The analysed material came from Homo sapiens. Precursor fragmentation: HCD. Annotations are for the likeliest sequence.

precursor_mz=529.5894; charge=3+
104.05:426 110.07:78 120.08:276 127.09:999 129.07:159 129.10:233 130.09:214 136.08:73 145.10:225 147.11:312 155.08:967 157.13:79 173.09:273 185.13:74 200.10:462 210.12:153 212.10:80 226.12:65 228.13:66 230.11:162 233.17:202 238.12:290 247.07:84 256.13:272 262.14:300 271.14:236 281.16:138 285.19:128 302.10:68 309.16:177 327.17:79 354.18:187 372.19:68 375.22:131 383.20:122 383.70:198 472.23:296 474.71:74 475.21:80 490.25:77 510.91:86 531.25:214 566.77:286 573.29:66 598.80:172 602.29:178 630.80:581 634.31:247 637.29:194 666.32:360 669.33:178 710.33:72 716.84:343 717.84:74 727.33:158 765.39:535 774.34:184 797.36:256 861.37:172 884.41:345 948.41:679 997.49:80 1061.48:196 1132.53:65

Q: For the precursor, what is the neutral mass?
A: Multiplying (m/z − 1.00728) by 3 gives a neutral mass of 1585.746 Da.

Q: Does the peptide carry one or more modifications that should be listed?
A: Yes, modified as follows: oxidation on M12.

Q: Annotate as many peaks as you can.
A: y1 147.11, y2 262.14, y3 375.22, y4 490.25, y5 637.29, y6 774.34, y7 861.37, y8 948.41, y8(2+) 474.71, y9 1061.48, y9(2+) 531.25, y10 1132.53, y10(2+) 566.77, y11(2+) 602.29, y12(2+) 630.80, y13(2+) 666.32, y14(2+) 716.84, b2 155.08, b3 256.13, b4 327.17, y1-H2O 129.10, y1-NH3 130.09, y5-CH4SO 573.29, y8-CH4SO 884.41, y9-CH4SO 997.49, y12-CH4SO(2+) 598.80, b3-H2O 238.12, b4-H2O 309.16, a2 127.09, a3 228.13, AG internal 129.07, TA-CO internal 145.10, AI-CO internal 157.13, TA internal 173.09, AI internal 185.13, AGA internal 200.10, TAG-H2O internal 212.10, TAG internal 230.11, AGAA internal 271.14, immonium M 104.05, immonium H 110.07, y8(2+) M+1 475.21

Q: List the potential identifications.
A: GPTAGAAISSHM(ox)DIDK
Match probability: 0.99

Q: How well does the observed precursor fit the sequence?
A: Since the calculated m/z is 529.5875, the error works out to +3.6 ppm.

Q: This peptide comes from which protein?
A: Aldehyde dehydrogenase 1A1 (ALDH1A1, P00352), residues 226 to 241.

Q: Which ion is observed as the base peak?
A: Ion: a2. m/z: 127.09. Corresponds to the first 2 residues (GP), charge 1+, minus CO.